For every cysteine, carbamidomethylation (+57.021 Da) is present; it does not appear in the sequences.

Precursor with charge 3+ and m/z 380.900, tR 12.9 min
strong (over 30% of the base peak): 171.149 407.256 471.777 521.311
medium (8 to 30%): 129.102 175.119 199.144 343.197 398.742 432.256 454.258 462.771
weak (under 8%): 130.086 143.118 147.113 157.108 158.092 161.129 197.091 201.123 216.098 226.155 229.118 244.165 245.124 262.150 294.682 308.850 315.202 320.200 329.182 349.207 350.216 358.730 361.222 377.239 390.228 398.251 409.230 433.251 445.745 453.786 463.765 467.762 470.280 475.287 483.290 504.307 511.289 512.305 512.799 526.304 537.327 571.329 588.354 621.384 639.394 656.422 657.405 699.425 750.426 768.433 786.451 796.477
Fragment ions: y1 +R at 175.119, y2 +S at 262.150, y3 +V at 361.222, y4 +A at 432.256, y5 +R at 588.354, y5++ at 294.682, y6++ +K at 358.730, y7++ +P at 407.256, y8++ +E at 471.777, y9++ +V at 521.311, b2 +VV at 199.144, y1-H2O at 157.108, y1-NH3 at 158.092, y2-NH3 at 245.124, y5-NH3 at 571.329, y6-NH3 at 699.425, y6-NH3++ at 350.216, y7-NH3 at 796.477, y7-H2O++ at 398.251, y7-NH3++ at 398.742, y8-H2O++ at 462.771, y9-H2O++ at 512.305, y9-NH3++ at 512.799, a2 at 171.149, int. VE-CO at 201.123, int. PK at 226.155, int. VE at 229.118, int. PKRAVS at 639.394
Top hit: VVEPKRAVSR [99%]
Chemical formula: C49H89N17O14
Theoretical neutral mass: 1139.6775 Da
Intensity explained: 80%
Precursor neutral mass: 1139.678 Da
Stretches of unproven order: none

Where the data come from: This one is from Homo sapiens. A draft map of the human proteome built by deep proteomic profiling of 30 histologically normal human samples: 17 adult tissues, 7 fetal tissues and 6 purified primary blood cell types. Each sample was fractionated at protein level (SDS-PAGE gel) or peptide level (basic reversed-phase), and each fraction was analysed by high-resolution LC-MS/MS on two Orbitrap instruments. The sample: clinical group: histologically normal; time: fetal; material: gut; extract: basic reversed-phase peptide fractionation; method: basic reversed-phase fractionation, LTQ Orbitrap Elite; fraction: 17. The enzyme used for digestion was trypsin. Frag. method: HCD.